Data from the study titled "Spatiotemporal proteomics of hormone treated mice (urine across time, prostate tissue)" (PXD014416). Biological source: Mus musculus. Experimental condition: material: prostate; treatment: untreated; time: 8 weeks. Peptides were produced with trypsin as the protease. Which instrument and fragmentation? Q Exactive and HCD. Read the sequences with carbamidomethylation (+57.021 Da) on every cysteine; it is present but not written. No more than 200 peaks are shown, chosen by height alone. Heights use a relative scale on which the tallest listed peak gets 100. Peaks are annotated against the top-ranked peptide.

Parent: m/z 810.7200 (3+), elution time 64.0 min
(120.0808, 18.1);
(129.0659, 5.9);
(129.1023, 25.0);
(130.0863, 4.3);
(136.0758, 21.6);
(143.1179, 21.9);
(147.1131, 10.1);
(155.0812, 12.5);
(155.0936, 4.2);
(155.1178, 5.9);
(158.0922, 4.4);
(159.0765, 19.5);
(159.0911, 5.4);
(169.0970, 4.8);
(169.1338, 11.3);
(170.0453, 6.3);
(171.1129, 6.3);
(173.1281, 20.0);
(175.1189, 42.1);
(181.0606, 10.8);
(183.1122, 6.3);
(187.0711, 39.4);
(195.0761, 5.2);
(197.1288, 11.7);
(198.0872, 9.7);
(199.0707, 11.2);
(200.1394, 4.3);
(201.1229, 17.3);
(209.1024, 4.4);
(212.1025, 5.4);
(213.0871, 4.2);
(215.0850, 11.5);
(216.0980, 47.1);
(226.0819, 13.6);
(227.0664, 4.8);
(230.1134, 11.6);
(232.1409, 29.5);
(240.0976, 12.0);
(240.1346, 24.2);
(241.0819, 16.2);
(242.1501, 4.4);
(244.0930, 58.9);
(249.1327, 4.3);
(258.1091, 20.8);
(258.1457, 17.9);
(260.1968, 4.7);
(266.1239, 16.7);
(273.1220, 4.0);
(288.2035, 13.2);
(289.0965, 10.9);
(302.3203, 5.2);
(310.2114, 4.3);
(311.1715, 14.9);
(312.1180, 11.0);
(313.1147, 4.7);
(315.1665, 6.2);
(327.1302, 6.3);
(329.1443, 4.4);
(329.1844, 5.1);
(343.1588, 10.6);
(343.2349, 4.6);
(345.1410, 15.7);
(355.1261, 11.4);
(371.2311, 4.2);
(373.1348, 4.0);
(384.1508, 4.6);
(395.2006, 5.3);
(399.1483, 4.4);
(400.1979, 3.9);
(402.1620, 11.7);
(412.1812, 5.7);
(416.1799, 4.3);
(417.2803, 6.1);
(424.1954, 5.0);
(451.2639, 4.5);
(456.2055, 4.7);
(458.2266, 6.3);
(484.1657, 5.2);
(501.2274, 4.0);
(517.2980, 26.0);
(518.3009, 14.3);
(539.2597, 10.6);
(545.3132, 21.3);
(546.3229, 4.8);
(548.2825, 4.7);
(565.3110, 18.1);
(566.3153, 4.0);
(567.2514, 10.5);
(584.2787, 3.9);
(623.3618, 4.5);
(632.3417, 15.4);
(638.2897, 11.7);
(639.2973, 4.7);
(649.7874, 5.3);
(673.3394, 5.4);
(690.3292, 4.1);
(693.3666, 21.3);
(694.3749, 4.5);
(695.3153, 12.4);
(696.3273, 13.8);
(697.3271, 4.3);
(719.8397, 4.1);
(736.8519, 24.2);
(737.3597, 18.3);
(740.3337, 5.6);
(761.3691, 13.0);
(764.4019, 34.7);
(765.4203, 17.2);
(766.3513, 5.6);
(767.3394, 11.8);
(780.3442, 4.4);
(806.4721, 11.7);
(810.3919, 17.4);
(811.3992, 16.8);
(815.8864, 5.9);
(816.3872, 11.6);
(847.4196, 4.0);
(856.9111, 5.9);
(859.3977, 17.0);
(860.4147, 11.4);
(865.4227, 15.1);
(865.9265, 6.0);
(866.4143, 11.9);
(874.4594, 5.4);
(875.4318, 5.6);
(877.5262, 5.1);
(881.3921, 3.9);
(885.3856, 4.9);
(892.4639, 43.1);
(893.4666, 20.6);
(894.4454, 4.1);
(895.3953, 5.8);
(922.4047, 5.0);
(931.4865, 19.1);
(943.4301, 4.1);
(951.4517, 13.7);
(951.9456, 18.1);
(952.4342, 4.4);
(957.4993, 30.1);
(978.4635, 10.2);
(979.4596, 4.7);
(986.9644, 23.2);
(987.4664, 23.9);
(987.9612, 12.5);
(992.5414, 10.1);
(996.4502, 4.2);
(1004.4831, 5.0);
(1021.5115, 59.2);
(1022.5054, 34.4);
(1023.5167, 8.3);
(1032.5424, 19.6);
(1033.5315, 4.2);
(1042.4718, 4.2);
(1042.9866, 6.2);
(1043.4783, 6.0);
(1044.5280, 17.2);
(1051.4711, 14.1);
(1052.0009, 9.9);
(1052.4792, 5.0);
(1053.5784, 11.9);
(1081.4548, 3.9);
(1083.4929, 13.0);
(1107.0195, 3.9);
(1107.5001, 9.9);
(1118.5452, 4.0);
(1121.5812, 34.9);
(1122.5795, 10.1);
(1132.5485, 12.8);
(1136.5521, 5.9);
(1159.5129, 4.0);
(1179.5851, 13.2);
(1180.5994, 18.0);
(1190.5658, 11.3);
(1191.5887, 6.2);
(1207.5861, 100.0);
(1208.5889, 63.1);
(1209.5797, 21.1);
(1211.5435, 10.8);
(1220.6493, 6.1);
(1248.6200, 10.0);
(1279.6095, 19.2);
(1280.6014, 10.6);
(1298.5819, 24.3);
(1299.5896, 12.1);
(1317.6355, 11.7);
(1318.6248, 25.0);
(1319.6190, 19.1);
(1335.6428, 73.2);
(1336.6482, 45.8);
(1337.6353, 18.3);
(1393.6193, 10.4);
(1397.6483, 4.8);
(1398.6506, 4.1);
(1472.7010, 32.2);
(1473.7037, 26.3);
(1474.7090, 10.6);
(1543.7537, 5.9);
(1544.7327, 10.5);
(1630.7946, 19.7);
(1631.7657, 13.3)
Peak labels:
ion	m/z
y_1 +R	175.12
y_2 +L	288.20
y_3 +Y	451.26
y_4 +N	565.31
y_5 +Q	693.37
y_6 +A	764.40
y_7 +Q	892.46
y_8 +E	1021.51
y_9 +W	1207.59
y_10 +Q	1335.64
y_11 +H	1472.70
y_11^2	736.85
y_12 +A	1543.75
y_13^2 +S	815.89
y_14^2 +V	865.42
y_16^2 +GD	951.45
y_17^2 +A	986.96
b_2 +LS	201.12
b_3 +Q	329.18
b_4 +E	458.23
y_1-NH3	158.09
y_4-NH3	548.28
y_7-NH3	875.43
y_8-NH3	1004.48
y_9-NH3	1190.57
y_10-H2O	1317.64
y_10-NH3	1318.62
y_14-NH3^2	856.91
y_17-NH3^2	978.46
y_18-H2O^2	1042.47
y_18-NH3^2	1042.99
b_2-H2O	183.11
b_3-H2O	311.17
b_13-H2O^2	696.33
a_2	173.13
int EAG-H2O	240.10
int VSA-H2O	240.13
int AGD	244.09
int EAG	258.11
int VSA	258.15
int SQE-H2O	327.13
int QEA	329.14
int AGDV	343.16
int SQE	345.14
int EAGD	373.13
int VSAH	395.20
int SQEA	416.18
int SAHQ	424.20
Imm-Y	136.08
Imm-W	159.09
y_4 isotope	566.32
y_5 isotope	694.37
y_11^2 isotope	737.36
y_13^2 isotope	816.39
y_14^2 isotope	865.93
y_7 isotope	893.47
y_16^2 isotope	951.95
y_17^2 isotope	987.47
y_17^2 2nd isotope	987.96
y_9 isotope	1208.59
y_10-NH3 isotope	1319.62
y_10 isotope	1336.65
y_11 isotope	1473.70
y_11 2nd isotope	1474.71
Matches:
  LSQEAGDVSAHQWEQAQNYLR (secure, 99%)
PTMs: none; Calculated monoisotopic mass: 2429.1360 Da; Error: +0.9 ppm; Matched intensity: 46%; Bonds covered: 18 of 20; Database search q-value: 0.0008; Source protein: Matrilysin (Mmp7, Q10738); Residues: 20-40; Cleavage: one end was not made by the enzyme; Order not fixed by the main ion series: L1-S2, G6-D7